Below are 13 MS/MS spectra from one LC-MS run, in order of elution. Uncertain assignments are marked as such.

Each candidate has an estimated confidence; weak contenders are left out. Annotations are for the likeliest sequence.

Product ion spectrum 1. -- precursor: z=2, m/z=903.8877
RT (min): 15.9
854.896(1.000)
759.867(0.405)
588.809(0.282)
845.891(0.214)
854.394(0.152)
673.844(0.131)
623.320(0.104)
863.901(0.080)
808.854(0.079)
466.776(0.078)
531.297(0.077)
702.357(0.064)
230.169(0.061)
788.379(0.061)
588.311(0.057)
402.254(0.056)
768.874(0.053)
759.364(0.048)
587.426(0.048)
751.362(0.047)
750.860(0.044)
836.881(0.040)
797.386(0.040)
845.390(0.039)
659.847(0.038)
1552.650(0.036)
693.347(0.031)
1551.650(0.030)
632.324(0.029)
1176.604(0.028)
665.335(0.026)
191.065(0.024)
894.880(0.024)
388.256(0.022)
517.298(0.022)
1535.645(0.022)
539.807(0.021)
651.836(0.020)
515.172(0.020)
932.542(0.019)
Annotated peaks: 191.065 y2; 587.426 b1; 932.542 b4; 1176.604 b6; 588.809 b6^2+; 808.854 b10^2+; 623.320 b7-98^2+; 673.844 b8-98^2+; 702.357 b9-98^2+; 759.867 b10-98^2+; 788.379 b11-98^2+; 854.896 precursor-98^2+; 894.880 precursor-18^2+; 230.169 whole tag
Candidates: {"(tmt)-K(tmt)SEEEDS(ph)TGDGD": "70%", "(tmt)-K(tmt)SEEEDST(ph)GDGD": "30%"}
Observed mass: 1805.761 Da

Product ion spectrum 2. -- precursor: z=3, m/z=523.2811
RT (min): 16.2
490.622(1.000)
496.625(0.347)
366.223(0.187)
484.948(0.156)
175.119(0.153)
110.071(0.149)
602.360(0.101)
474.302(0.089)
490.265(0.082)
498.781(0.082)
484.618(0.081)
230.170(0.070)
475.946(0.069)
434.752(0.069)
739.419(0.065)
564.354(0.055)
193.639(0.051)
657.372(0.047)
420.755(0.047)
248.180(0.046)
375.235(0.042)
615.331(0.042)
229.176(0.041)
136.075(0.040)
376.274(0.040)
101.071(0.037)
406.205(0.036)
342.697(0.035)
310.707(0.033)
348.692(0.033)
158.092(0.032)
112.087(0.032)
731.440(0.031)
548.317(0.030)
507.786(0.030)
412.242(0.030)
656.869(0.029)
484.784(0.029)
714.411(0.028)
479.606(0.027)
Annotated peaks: 175.119 y1; 375.235 y3; 474.302 y4; 602.360 y5; 739.419 y6; 193.639 b1^2+; 158.092 y1-17; 731.440 b4-98; 366.223 b4-98^2+; 406.205 b4-18^2+; 434.752 b5-98^2+; 498.781 b6-98^2+; 548.317 b7-98^2+; 490.622 precursor-98^3+; 101.071 imm(Q); 110.071 imm(H); 112.087 imm(R-17); 136.075 imm(Y); 230.170 whole tag
Candidates: {"(tmt)-RVYT(ph)HQVVTR": "99%"}
Share of listed intensity explained: 63% | Observed mass: 1566.821 Da

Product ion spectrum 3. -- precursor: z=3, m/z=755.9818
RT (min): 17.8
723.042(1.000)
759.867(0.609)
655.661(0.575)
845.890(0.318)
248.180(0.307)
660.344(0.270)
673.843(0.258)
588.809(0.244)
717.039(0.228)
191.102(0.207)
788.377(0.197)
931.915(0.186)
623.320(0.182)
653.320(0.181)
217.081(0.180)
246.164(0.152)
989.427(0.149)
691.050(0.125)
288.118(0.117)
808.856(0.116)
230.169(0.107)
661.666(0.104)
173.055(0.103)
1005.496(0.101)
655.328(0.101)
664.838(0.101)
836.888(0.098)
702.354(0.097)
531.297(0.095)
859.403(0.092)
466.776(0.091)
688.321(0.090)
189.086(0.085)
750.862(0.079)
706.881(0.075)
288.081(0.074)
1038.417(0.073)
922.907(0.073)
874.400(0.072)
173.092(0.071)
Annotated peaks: 191.102 y2; 466.776 b4^2+; 531.297 b5^2+; 588.809 b6^2+; 808.856 b10^2+; 1038.417 b15^2+; 173.092 y2-18; 288.118 y3-18; 623.320 b7-98^2+; 673.843 b8-98^2+; 702.354 b9-98^2+; 759.867 b10-98^2+; 788.377 b11-98^2+; 845.890 b12-98^2+; 874.400 b13-98^2+; 931.915 b14-98^2+; 989.427 b15-98^2+; 173.055 int(GD); 189.086 int(SE-28); 217.081 int(SE); 288.081 int(DGD); 230.169 whole tag
Candidates: {"(tmt)-K(tmt)SEEEDS(ph)TGDGDGDDTA": "95%"}
Share of listed intensity explained: 49% | Observed mass: 2264.924 Da

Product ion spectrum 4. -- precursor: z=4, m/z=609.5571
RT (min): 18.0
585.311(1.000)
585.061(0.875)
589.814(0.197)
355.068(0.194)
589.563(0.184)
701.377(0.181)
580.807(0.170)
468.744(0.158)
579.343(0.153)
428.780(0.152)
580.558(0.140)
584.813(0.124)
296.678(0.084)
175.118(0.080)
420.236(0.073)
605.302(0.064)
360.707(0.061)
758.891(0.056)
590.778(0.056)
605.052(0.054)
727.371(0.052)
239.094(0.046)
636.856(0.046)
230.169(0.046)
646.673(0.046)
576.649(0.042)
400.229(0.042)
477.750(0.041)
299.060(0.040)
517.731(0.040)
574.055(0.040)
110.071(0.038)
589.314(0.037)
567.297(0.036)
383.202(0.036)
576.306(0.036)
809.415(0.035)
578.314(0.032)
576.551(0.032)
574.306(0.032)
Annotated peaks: 175.118 y1; 400.229 y3; 428.780 y5^2+; 579.343 y8^2+; 636.856 y9^2+; 701.377 y10^2+; 758.891 y11^2+; 517.731 b6^2+; 383.202 y3-17; 296.678 b3-18^2+; 360.707 b4-18^2+; 468.744 b6-98^2+; 590.778 b8-98^2+; 585.061 precursor-98^4+; 605.052 precursor-18^4+; 605.302 precursor-17^4+; 110.071 imm(H); 230.169 whole tag; 585.311 precursor-98^4+ iso1
Candidates: {"(tmt)-RHSQT(ph)N(deam)EDVSDK(tmt)VPQR": "70%"}
Observed mass: 2434.199 Da

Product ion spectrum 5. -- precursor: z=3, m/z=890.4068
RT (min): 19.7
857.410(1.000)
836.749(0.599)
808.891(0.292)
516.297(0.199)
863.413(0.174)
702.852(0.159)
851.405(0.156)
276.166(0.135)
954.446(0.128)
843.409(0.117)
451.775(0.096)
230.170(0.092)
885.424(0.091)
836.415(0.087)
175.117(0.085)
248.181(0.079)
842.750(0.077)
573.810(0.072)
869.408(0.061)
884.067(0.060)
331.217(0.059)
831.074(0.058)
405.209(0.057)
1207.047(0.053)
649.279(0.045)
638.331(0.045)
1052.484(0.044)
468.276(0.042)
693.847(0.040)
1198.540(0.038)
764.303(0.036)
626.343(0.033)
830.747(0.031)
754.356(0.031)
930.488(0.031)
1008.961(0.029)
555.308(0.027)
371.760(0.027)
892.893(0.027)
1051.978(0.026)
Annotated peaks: 175.117 y1; 371.760 y4^2+; 451.775 y5^2+; 516.297 y6^2+; 573.810 y7^2+; 638.331 y8^2+; 702.852 y9^2+; 808.891 y11^2+; 331.217 b1; 468.276 b2; 555.308 b3; 626.343 b4; 885.424 b7; 693.847 y9-18^2+; 843.409 y12-98^2+; 1051.978 y17-98^2+; 954.446 b8-98; 857.410 precursor-98^3+; 884.067 precursor-18^3+; 230.170 whole tag; 1052.484 y17-98^2+ iso1
Candidates: {"(tmt)-THSASGDS(ph)PDEEDEC(cam)PIK(tmt)R with an M+1 precursor": "99%"}
Share of listed intensity explained: 60% | Observed mass: 2668.199 Da (M+1 peak)

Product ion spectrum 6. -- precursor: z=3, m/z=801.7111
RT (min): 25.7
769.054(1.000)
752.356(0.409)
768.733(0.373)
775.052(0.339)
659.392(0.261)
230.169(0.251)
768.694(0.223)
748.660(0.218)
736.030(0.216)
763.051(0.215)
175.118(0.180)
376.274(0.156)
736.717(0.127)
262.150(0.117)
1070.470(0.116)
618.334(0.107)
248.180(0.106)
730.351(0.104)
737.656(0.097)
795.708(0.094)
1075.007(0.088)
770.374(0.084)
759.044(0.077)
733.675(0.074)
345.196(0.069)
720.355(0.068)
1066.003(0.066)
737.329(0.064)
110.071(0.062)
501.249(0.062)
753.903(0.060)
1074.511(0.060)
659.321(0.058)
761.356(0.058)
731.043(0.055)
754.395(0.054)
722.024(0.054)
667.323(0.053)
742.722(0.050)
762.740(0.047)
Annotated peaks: 175.118 y1; 262.150 y2; 1070.470 y9; 345.196 b1; 667.323 b7^2+; 501.249 b3-98; 618.334 b7-98^2+; 1066.003 b15-98^2+; 769.054 precursor-98^3+; 795.708 precursor-18^3+; 230.169 whole tag
Candidates: {"(tmt)-N(deam)S(ph)SVK(tmt)YDASTEYQESR": "45%"}
Observed mass: 2402.111 Da

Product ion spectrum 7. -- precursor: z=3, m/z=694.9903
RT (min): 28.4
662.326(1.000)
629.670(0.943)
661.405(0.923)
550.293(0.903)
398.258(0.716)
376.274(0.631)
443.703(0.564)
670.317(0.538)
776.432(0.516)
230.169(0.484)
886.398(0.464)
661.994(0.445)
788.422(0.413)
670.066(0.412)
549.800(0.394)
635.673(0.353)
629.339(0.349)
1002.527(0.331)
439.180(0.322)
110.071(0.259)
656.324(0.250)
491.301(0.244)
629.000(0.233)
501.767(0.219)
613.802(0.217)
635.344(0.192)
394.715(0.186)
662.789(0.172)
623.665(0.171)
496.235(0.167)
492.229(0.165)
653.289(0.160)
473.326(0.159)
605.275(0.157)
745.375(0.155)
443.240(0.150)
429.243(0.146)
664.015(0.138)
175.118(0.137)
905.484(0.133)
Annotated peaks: 376.274 y1; 491.301 y2; 661.405 y4; 776.432 y5; 1002.527 y7; 501.767 y7^2+; 550.293 y8^2+; 496.235 b2; 745.375 y12-98^2+; 398.258 b2-98; 886.398 b6-98; 443.703 b6-98^2+; 492.229 b7-98^2+; 605.275 b9-98^2+; 662.789 b10-98^2+; 662.326 precursor-98^3+; 439.180 int(PPEN(deam)); 110.071 imm(H); 230.169 whole tag
Candidates: {"(tmt)-VS(ph)PSHS(ph)PPEN(deam)GLDK(tmt)": "90%"}
Share of listed intensity explained: 58% | Observed mass: 2081.949 Da

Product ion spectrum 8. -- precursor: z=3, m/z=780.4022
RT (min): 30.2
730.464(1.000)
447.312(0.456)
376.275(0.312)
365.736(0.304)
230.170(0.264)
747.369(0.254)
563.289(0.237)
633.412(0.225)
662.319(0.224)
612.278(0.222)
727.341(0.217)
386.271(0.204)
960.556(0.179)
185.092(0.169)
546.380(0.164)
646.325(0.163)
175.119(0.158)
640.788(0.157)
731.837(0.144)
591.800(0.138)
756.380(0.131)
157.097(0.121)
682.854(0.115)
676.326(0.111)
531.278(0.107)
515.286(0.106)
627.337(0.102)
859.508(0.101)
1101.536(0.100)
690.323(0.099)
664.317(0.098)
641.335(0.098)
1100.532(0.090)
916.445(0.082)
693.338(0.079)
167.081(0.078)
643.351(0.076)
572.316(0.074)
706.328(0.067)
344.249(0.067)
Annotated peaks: 376.275 y1; 447.312 y2; 546.380 y3; 633.412 y4; 730.464 y5; 365.736 y5^2+; 859.508 y6; 960.556 y7; 386.271 b1; 612.278 b8^2+; 640.788 b9^2+; 690.323 b10^2+; 563.289 b8-98^2+; 591.800 b9-98^2+; 641.335 b10-98^2+; 731.837 b11-18^2+; 756.380 b12-98^2+; 157.097 int(GV); 167.081 int(PS-18); 185.092 int(PS); 230.170 whole tag
Candidates: {"(tmt)-RPS(ph)ETEVN(deam)GVTEPSVAK(tmt)": "90%"}
Share of listed intensity explained: 68% | Observed mass: 2338.185 Da

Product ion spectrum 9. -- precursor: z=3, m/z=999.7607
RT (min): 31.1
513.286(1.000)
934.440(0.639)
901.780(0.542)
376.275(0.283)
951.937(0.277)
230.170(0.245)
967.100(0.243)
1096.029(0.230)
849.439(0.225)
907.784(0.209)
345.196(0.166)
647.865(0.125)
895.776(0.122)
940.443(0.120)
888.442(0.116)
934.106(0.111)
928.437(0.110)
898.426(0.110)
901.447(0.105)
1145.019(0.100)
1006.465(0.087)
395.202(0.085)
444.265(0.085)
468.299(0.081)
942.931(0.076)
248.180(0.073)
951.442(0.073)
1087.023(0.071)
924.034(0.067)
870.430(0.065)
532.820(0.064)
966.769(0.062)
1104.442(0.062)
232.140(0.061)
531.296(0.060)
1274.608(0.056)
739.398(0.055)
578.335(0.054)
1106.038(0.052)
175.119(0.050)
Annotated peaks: 376.275 y1; 578.335 y3; 468.299 y4^2+; 532.820 y5^2+; 647.865 y7^2+; 898.426 y11^2+; 345.196 b1; 444.265 b2; 739.398 y9-98^2+; 849.439 y11-98^2+; 1145.019 y16-98^2+; 513.286 b3-98; 1104.442 b8-98; 967.100 precursor-98^3+; 230.170 whole tag
Candidates: {"(tmt)-DVS(ph)PPDS(ph)DGYNS(ph)TEEK(tmt)SDK(tmt)": "85%", "(tmt)-DVS(ph)PPDS(ph)DGYNST(ph)EEK(tmt)SDK(tmt)": "5%"}
Share of listed intensity explained: 45% | Observed mass: 2996.260 Da

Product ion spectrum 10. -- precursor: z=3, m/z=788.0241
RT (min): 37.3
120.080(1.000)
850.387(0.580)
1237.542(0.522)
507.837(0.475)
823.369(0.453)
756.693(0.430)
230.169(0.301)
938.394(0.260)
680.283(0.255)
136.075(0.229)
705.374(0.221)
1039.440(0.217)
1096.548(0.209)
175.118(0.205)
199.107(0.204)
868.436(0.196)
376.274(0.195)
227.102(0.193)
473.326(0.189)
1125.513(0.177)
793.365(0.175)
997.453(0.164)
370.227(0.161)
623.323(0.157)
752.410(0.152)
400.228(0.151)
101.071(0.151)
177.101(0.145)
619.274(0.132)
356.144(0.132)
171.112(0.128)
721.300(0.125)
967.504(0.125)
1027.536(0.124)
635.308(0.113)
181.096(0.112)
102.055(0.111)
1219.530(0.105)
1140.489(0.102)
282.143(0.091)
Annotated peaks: 175.118 y1; 635.308 y6; 823.369 y8; 938.394 y9; 1039.440 y10; 1140.489 y11; 1237.542 y12; 619.274 y12^2+; 680.283 b4; 793.365 b5; 850.387 b6; 997.453 b7; 1125.513 b8; 1219.530 y12-18; 370.227 b2-98; 752.410 b6-98; 1027.536 b8-98; 171.112 int(LG); 181.096 int(PT-18); 199.107 int(PT); 101.071 imm(Q); 120.080 imm(F); 230.169 whole tag
Candidates: {"(tmt)-S(ph)APDLGFQPTTN(deam)GMSSTGQR": "90%"}
Share of listed intensity explained: 63% | Observed mass: 2361.050 Da

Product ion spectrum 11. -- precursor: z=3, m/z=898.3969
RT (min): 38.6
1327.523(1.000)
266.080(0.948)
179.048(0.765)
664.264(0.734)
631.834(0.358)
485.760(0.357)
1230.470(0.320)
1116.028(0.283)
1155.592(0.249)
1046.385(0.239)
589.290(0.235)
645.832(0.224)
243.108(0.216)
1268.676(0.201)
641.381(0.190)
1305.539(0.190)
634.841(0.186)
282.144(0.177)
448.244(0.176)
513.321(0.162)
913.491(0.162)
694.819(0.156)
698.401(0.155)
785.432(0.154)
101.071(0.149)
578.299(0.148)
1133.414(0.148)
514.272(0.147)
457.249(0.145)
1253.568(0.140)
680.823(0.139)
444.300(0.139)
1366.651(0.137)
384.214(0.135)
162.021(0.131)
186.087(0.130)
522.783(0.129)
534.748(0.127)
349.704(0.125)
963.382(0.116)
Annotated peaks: 1327.523 y11; 1253.568 b8; 1366.651 b9; 186.087 y2-18; 101.071 imm(Q)
Candidates: {"(tmt)-M(ox)YEGQRDQLMQQSFNMEQAN": "40%"}
Observed mass: 2692.169 Da

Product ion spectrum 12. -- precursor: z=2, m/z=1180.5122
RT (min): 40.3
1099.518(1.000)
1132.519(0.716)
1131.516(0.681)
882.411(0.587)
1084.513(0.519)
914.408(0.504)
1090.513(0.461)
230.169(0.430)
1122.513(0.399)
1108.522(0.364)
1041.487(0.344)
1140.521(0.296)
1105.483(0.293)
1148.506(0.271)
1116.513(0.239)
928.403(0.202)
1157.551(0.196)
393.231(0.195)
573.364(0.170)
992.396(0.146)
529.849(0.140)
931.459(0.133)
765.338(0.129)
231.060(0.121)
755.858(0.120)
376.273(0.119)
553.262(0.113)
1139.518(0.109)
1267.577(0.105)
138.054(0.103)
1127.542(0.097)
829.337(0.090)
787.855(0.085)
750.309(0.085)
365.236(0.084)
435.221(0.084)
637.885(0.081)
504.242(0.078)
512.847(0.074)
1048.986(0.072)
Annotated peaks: 435.221 y4; 393.231 b1; 553.262 b2; 829.337 b4; 992.396 b5; 1105.483 b6; 787.855 b10^2+; 504.242 y5-98; 931.459 y9-98; 1157.551 y11-98; 765.338 b4-64; 928.403 b5-64; 1041.487 b6-64; 1267.577 b8-64; 914.408 b13-98^2+; 1048.986 b16-98^2+; 365.236 a1; 1131.516 precursor-98^2+; 1148.506 precursor-64^2+; 230.169 whole tag
Candidates: {"(tmt)-YC(cam)M(ox)EYIPESRPSS(ph)PTAF": "95%"}
Share of listed intensity explained: 42% | Observed mass: 2359.010 Da

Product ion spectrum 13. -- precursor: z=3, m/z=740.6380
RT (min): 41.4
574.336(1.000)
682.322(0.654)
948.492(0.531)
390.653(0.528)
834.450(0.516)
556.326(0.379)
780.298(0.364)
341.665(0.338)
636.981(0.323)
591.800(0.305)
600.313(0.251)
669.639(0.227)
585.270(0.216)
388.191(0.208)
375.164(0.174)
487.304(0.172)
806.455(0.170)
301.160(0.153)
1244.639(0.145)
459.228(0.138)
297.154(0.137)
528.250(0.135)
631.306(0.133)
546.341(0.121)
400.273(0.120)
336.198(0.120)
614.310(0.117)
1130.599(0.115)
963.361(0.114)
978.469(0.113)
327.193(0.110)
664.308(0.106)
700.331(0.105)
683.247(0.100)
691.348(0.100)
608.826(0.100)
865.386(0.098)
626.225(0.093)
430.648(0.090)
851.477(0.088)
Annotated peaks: 400.273 b2; 487.304 b3; 574.336 b4; 834.450 b6; 948.492 b7; 301.160 y3-98; 388.191 y4-98; 459.228 y5-98; 626.225 y6-98; 683.247 y7-98; 780.298 y8-98; 390.653 y8-98^2+; 556.326 b4-18; 1130.599 b9-98; 1244.639 b10-98; 546.341 a4; 806.455 a6; 375.164 int(PYN)
Candidates: {"(tmt)-GISSPYNLS(ph)NPGS(ph)ASGS(ph)R": "85%", "(tmt)-GISSPYNLS(ph)NPGS(ph)AS(ph)GSR": "10%"}
Share of listed intensity explained: 56% | Observed mass: 2218.892 Da

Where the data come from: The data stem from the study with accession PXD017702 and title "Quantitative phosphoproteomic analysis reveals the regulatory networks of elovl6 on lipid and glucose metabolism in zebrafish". Sampled organism(s): Danio rerio. Sample conditions: material: liver; extract: IMAC phosphopeptide enrichment; tmt mix: wild type and elovl6 knockout livers. Enzyme: trypsin. Spectra were acquired by HCD fragmentation; the instrument was Q Exactive Plus.